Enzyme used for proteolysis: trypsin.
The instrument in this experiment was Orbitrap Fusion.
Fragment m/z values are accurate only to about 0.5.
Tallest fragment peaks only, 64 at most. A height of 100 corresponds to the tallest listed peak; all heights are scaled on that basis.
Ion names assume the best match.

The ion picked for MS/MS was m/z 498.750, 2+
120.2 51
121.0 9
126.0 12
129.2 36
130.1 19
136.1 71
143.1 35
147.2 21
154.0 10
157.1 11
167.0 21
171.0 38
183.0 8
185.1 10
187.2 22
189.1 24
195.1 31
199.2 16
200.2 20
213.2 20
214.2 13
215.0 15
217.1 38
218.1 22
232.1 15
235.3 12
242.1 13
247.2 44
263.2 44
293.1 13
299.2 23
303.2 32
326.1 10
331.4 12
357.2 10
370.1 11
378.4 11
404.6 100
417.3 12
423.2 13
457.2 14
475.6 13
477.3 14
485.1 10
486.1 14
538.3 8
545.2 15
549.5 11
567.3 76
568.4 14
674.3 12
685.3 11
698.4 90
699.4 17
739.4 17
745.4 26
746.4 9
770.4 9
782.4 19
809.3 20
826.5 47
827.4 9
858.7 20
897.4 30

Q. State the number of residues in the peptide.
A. Residue count: 9.

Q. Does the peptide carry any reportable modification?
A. Negative.

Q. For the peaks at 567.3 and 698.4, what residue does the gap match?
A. Gap of 131.1 observed, consistent with residue mass 131.0 for methionine (M).

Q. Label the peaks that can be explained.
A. 303.2 is y3 +GAR; 567.3 is y5 +YT; 698.4 is y6 +M; 826.5 is y7 +Q; 897.4 is y8 +A; 171.0 is b2 +VA; 299.2 is b3 +Q; 157.1 is y1-H2O; 143.1 is a2; 136.1 is immonium Y; 568.4 is y5 M+1; 699.4 is y6 M+1; 827.4 is y7 M+1

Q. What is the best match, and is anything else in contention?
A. VAQMYTGAR
Reliability: secure
Competing matches: none in contention

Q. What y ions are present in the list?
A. y3, y5, y6, y7 and y8.

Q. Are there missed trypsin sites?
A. Count: 0.

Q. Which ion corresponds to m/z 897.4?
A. m/z 897.4 is y8: the last 8 residues (AQMYTGAR), charge 1+.